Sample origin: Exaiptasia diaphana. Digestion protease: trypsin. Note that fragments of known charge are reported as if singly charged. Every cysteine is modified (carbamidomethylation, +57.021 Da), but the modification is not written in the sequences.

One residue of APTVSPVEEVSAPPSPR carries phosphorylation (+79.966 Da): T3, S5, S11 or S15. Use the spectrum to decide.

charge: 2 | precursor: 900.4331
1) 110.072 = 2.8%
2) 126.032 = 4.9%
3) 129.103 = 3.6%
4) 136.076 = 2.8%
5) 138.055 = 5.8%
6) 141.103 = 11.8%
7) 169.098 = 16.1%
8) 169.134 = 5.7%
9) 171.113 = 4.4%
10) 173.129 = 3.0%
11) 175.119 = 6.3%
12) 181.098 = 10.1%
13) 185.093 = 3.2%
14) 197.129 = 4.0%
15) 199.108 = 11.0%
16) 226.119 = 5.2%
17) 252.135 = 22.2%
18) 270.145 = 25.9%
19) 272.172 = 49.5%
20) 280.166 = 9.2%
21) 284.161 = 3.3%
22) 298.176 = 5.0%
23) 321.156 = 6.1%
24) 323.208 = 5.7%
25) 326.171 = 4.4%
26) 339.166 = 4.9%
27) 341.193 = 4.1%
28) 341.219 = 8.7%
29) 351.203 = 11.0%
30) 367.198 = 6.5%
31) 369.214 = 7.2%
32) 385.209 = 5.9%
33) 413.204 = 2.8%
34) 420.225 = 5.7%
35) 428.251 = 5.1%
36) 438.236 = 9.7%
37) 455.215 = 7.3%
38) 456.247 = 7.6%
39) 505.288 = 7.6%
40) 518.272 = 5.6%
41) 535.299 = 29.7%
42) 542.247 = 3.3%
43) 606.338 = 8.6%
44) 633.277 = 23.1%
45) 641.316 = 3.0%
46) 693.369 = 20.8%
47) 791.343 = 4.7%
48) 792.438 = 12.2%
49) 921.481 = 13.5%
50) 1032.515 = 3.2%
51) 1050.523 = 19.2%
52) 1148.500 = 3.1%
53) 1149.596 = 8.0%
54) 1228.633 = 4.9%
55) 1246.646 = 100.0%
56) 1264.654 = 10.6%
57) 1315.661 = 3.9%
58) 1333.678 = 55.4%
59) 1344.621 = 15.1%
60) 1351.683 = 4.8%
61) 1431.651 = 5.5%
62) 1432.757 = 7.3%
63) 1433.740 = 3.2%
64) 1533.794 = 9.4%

Assigned site S15: APTVSPVEEVSAPPS[+79.9663]PR. On the basis of y5 at 633.277 and b13 at 1264.654, the site that fits is S15, not S11. On the basis of b5 at 456.247, y5 at 633.277 and y7 at 791.343, the site that fits is S15, not S5. The fragment evidence, b3 at 270.145, b5 at 456.247 and y5 at 633.277, agrees with S15 but not with T3.

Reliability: 0.99
Fragment assignments: 141.103 a2 | 169.098 b2 | 169.134 internal-PV-CO | 171.113 internal-PT-CO | 175.119 y1 | 181.098 internal-PT-H2O | 185.093 internal-SP | 197.129 internal-PV | 199.108 internal-PT | 252.135 b3-H2O | 270.145 b3 | 272.172 y2 | 280.166 internal-PTV-H2O | 284.161 internal-VSP | 298.176 internal-PTV | 326.171 internal-PVE | 341.193 y3-H3PO4 | 341.219 a4 | 351.203 b4-H2O | 369.214 b4 | 385.209 internal-PTVS | 413.204 internal-SPVE | 428.251 a5 | 438.236 b5-H2O | 455.215 internal-PVEE | 456.247 b5 | 535.299 y5-H3PO4 | 606.338 y6-H3PO4 | 633.277 y5 | 641.316 internal-PVEEVS | 693.369 y7-H3PO4 | 791.343 y7 | 792.438 y8-H3PO4 | 921.481 y9-H3PO4 | 1050.523 y10-H3PO4 | 1148.500 y10 | 1264.654 b13 | 1333.678 y13-H3PO4 | 1344.621 y12 | 1431.651 y13 | 1432.757 y14-H3PO4 | 1533.794 y15-H3PO4